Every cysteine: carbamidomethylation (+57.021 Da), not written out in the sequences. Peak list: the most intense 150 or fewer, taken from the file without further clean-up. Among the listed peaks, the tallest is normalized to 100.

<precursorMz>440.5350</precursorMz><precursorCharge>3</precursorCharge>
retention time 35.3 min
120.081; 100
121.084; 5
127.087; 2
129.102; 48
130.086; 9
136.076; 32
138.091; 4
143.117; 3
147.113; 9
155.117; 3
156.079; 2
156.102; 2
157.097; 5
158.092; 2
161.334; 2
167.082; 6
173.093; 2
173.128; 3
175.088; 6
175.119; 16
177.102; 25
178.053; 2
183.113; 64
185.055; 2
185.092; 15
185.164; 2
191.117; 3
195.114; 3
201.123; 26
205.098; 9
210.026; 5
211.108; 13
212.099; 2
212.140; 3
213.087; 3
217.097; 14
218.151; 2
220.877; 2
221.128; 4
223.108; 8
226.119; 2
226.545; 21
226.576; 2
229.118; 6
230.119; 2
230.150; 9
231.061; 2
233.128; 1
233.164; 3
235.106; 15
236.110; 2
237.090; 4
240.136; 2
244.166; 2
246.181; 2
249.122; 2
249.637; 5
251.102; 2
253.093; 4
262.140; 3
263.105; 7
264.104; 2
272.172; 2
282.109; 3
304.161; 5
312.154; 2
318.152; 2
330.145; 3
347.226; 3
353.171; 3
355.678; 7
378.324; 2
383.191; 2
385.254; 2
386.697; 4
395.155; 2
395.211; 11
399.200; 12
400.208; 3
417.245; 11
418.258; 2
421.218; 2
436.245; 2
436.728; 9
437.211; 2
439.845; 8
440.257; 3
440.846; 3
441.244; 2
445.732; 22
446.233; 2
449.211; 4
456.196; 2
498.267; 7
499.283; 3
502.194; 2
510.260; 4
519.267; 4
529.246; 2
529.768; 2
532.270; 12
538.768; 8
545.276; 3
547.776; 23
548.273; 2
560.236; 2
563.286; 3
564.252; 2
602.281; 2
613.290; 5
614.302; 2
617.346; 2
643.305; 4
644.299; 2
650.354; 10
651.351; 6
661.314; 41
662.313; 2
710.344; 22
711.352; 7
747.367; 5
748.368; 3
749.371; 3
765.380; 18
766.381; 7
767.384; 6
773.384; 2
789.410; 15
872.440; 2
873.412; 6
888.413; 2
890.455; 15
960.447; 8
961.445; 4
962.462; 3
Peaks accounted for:
y1 147.113
y2 262.140
y3 399.200
y4 498.267
y4++ 249.637
y5 613.290
y6 710.344
y6++ 355.678
y7 873.412
y7++ 437.211
y8 960.447
y9++ 529.246
y9+++ 353.171
b2 263.105
y1-H2O 129.102
y1-NH3 130.086
a2 235.106
PDV internal 312.154
PDVH internal 449.211
PSYPD internal 560.236
imm F 120.081
imm Y 136.076
imm F isotope 121.084
a2 isotope 236.110
y6 isotope 711.352
y8 isotope 961.445
Top candidate: FDPSYPDVHDK, firm, 99%
Modifications: none
Calculated monoisotopic mass: 1318.5830 Da
Error: +0.1 ppm
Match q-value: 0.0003
Species: Fervidobacterium changbaicum
Residues whose order the peaks leave open: F1-D2

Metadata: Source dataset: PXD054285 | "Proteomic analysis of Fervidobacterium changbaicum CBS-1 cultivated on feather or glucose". Source organism: Fervidobacterium changbaicum. Conditions of this sample: strain: CBS-1; genome: CP026721. enzyme=trypsin. Instrument = Orbitrap Exploris 480.